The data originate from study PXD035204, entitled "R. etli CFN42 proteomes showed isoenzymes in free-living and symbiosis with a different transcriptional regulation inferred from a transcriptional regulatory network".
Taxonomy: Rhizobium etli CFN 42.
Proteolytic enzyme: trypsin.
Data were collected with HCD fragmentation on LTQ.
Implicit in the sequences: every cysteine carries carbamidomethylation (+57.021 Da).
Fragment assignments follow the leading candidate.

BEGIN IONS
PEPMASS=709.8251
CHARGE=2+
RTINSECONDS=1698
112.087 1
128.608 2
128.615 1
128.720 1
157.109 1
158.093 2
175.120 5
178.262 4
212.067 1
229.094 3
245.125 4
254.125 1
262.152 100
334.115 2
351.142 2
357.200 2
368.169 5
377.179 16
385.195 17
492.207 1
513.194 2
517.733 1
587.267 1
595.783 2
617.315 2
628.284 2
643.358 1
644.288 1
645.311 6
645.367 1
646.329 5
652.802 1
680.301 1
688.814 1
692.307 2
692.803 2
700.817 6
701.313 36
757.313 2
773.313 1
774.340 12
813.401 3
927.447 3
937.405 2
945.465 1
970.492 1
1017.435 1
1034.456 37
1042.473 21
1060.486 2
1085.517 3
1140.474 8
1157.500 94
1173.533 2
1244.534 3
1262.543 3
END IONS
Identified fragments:
| m/z | ion |
|---|---|
| 175.120 | y1 |
| 262.152 | y2 |
| 377.179 | y3 |
| 492.207 | y4 |
| 774.340 | y7 |
| 937.405 | y8 |
| 1034.456 | y9 |
| 517.733 | y9++ |
| 595.783 | y10++ |
| 652.802 | y11++ |
| 229.094 | b2 |
| 385.195 | b3 |
| 645.311 | b5 |
| 813.401 | b7 |
| 927.447 | b8 |
| 1042.473 | b9 |
| 1157.500 | b10 |
| 1244.534 | b11 |
| 157.109 | y1-H2O |
| 158.093 | y1-NH3 |
| 245.125 | y2-NH3 |
| 757.313 | y7-NH3 |
| 1017.435 | y9-NH3 |
| 1173.533 | y10-NH3 |
| 587.267 | y10-NH3++ |
| 644.288 | y11-NH3++ |
| 212.067 | b2-NH3 |
| 368.169 | b3-NH3 |
| 628.284 | b5-NH3 |
| 1140.474 | b10-NH3 |
| 357.200 | a3 |
| 617.315 | a5 |
| 700.817 | prec-H2O++ |
| 701.313 | prec-NH3++ |
| 513.194 | int. PANDD |
| 112.087 | imm(R-NH3) |
Possible sequences:
* NNRPYPANDDSR, secure
Mods: none | Formula: C57H87N21O22 | Monoisotopic mass: 1417.6335 Da | Error: +1.5 ppm | Share of listed intensity explained: 91% | Bonds covered: 10 of 11 | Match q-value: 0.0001 | Organism: Rhizobium etli